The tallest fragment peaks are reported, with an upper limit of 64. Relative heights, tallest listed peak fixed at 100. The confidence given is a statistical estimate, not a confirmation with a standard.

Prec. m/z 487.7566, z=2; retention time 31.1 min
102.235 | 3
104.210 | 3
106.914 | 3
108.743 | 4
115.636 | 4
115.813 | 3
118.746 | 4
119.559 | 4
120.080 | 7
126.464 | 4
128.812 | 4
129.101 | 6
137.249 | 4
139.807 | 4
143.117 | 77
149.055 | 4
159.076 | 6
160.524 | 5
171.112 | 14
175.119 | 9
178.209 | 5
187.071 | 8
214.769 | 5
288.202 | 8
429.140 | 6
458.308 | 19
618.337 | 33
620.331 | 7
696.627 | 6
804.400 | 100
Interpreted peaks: 143.117 a2, 159.076 int(GE-CO), 171.112 b2, 175.119 y1, 187.071 int(GE), 288.202 y2, 458.308 y4, 618.337 y5, 804.400 y7
Leading candidate: GIGEC[Carbamidomethyl]GILR
Confidence in the match: high
Other possibilities: none close
PTMs: carbamidomethylation on C5; Formula: C40H71N13O13S; Monoisotopic mass: 973.5015 Da; Precursor error: -2.9 ppm; Intensity explained: 74%; Bond coverage: 5 of 8; Protein match: Mandelate racemase/muconate lactonizing enzyme, C-terminal domain protein (Fjoh_2788, A5FG57); Protein's organism: Flavobacterium johnsoniae; Order taken from the database: G1-I2, G3-E4, G6-I7

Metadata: The specimen is from Flavobacterium johnsoniae UW101. Conditions of this sample: strain: UW101; extract: SDS-PAGE gel bands, trypsin digest. Proteins were cut into peptides with trypsin. Tandem mass spectra were obtained on Orbitrap Fusion Lumos.